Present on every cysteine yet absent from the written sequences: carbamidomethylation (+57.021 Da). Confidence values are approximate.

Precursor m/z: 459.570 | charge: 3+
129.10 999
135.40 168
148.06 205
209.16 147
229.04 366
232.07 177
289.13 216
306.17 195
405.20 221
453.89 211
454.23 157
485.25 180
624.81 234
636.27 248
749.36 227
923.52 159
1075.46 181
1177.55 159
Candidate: KKAYHLACKEE (high, 99%)
PTMs: only the fixed ones
Monoisotopic mass: 1375.6918 Da
Share of listed intensity explained: 70%
Bonds covered: 6 of 10
Source protein: Protein kinase C and casein kinase substrate in neurons protein 1 (PACSIN1, Q9BY11)
Organism: Homo sapiens
Observed mass: 1375.688 Da
Identified fragments: b2 2+ = 129.10; y1 = 148.06; int AC = 232.07; int CK = 289.13; b5-NH3 2+ = 306.17; y3 = 405.20; precursor-NH3 3+ = 453.89; int AYHL = 485.25; y10 2+ = 624.81; y5 = 636.27; y6 = 749.36

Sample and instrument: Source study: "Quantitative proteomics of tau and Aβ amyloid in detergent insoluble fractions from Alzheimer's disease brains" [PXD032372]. In terms of species, the sample is from Homo sapiens. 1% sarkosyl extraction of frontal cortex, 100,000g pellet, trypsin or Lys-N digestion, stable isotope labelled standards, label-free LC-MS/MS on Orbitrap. Recorded for this sample: material: frontal cortex; clinical group: Alzheimer's disease. Digestion protease: Lys-N. Instrument and fragmentation method: Orbitrap Eclipse, HCD.